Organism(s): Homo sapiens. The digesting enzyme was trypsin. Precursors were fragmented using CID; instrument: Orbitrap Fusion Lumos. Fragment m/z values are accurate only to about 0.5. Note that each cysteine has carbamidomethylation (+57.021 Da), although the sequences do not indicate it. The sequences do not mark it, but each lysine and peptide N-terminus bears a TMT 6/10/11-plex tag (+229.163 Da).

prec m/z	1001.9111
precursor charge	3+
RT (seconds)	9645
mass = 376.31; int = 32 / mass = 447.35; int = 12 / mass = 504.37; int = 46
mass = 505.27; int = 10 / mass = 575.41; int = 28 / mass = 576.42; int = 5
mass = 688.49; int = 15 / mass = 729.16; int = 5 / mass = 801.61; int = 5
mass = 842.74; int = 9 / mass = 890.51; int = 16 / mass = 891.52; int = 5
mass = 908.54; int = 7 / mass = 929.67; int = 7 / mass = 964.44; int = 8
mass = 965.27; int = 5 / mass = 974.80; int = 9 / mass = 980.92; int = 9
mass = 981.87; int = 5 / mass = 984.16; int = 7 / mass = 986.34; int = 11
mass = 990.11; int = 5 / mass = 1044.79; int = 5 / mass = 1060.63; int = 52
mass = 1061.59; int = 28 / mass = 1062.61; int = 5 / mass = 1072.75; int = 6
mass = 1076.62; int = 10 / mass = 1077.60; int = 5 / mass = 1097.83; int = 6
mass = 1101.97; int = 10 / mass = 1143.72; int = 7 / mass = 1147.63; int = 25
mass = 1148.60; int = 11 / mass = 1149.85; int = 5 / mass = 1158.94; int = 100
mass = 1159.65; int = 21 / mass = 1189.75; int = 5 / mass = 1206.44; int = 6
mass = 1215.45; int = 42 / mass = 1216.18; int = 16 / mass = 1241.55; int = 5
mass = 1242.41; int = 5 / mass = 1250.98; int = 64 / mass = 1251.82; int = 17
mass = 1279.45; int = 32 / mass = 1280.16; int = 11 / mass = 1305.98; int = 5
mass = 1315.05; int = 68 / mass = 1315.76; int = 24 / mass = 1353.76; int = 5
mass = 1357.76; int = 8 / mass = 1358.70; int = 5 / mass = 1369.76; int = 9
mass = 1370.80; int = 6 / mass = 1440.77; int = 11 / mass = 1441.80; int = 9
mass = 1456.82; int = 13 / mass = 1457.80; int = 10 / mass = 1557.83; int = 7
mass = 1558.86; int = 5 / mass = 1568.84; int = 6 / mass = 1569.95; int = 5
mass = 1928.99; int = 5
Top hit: GTLM(+15.99)ELGISPIVTSGLIM(+15.99)QLLAGAK (0.99)
PTMs: oxidation on M4 and oxidation on M18
Formula: C128[13C]8H237N29[15N]2O39S2
Calculated mass: 3002.7165 Da
Precursor mass error: -1.7 ppm
Intensity explained: 73%
Residues the ladder does not order: G1-L6, G7-I8, P10-I11, S14-L16
Peak identities: b20²⁺ (1158.94), b24²⁺ (1315.05), b22²⁺ (1250.98), b8 (1060.63), y3 (504.37), b21²⁺ (1215.45), y1 (376.31), b23²⁺ (1279.45), b8 13C (1061.59), y4 (575.41), b9 (1147.63), b6 (890.51), y5 (688.49), b12 (1456.82), y2 (447.35), b9 13C (1148.60), b12 13C (1457.80), y3 13C (505.27), y8 (1076.62), b19²⁺ (1101.97), b15-H2O²⁺ (842.74), b11 (1357.76), b13 (1557.83), y7 (929.67), b21-H2O²⁺ (1206.44), b11 13C (1358.70), y4 13C (576.42), y9 (1189.75), b13 13C (1558.86), b6 13C (891.52), b24-H2O²⁺ (1305.98), y6 (801.61), y8 13C (1077.60), b12²⁺ (729.16)